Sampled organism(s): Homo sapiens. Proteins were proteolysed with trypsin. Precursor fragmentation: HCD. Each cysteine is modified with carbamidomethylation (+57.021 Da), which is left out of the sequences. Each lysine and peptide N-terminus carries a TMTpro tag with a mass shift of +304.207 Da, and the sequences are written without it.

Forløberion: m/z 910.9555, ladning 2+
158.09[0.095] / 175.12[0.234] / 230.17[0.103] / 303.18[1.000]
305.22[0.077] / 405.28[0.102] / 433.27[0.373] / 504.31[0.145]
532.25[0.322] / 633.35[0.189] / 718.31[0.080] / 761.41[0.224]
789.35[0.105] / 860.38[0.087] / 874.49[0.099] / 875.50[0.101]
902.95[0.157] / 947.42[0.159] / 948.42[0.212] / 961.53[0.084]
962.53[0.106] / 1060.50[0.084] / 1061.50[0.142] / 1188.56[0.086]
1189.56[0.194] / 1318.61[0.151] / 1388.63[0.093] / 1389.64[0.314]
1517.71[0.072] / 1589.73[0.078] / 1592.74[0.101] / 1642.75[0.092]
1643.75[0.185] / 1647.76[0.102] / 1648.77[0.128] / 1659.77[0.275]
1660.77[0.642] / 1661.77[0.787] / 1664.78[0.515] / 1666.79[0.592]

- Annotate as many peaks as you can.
  y1-NH3 at 158.09 | y1 at 175.12 | y3 at 303.18 | cleaved tag at 305.22 | a1 at 405.28 | b1 at 433.27 | b2 at 504.31 | y6 at 532.25 | b3 at 633.35 | y8 at 718.31 | b4 at 761.41 | y9 at 789.35 | y10 at 860.38 | b5 at 874.49 | b5 isotope at 875.50 | y11 at 947.42 | b6 at 961.53 | y12 at 1060.50 | y13 at 1188.56 | y15 at 1388.63

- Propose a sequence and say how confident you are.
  {"QAEQLSAAGEGGDAGR": "99%"}

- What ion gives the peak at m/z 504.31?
  m/z 504.31 is assigned as b2, that is, the first 2 residues (QA), charge 1+.

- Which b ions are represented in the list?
  b1, b2, b3, b4, b5 and b6.